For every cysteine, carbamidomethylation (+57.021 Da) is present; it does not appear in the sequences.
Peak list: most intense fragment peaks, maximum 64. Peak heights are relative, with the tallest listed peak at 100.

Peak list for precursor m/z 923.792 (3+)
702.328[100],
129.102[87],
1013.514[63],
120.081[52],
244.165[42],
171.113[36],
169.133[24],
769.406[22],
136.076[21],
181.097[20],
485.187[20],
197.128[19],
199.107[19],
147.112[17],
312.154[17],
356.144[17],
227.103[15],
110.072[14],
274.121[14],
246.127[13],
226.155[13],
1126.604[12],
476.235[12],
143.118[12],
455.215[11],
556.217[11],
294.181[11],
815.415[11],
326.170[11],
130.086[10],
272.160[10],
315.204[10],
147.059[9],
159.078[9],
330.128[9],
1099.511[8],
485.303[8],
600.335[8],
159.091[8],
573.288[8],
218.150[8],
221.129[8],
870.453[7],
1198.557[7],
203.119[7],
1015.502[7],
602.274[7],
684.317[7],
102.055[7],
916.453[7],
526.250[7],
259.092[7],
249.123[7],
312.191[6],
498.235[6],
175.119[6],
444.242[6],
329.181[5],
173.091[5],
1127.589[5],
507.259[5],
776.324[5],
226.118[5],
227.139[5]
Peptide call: (carb)-VATPVDWKDGDSVMVLPTIPEEEAK
Confidence: fair
Lower-ranked matches: VATPVDWK(carb)DGDSVMVLPTIPEEEAK - speculative
Species: Homo sapiens
Peak annotations under the best match: {"102.055": "immonium E", "129.102": "y1-H2O", "130.086": "y1-NH3", "147.112": "y1", "159.091": "immonium W", "218.150": "y2", "294.181": "LPT-H2O internal", "312.154": "PVD internal", "312.191": "LPT internal", "329.181": "y3-H2O", "330.128": "EEA internal", "356.144": "PEE internal", "476.235": "y4", "485.187": "PEEE internal", "498.235": "PVDW internal", "507.259": "y9 2+", "684.317": "y6-H2O", "702.328": "y6", "815.415": "y7", "916.453": "y8", "1013.514": "y9", "1126.604": "y10"}

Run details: Source organism: Homo sapiens. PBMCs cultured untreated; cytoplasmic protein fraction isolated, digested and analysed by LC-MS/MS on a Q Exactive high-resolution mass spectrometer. Recorded for this sample: material: peripheral blood mononuclear cells; treatment: untreated control; extract: cytoplasmic proteins; method: LC-MS/MS, Q Exactive. The digesting enzyme was trypsin. The experiment used HCD for fragmentation.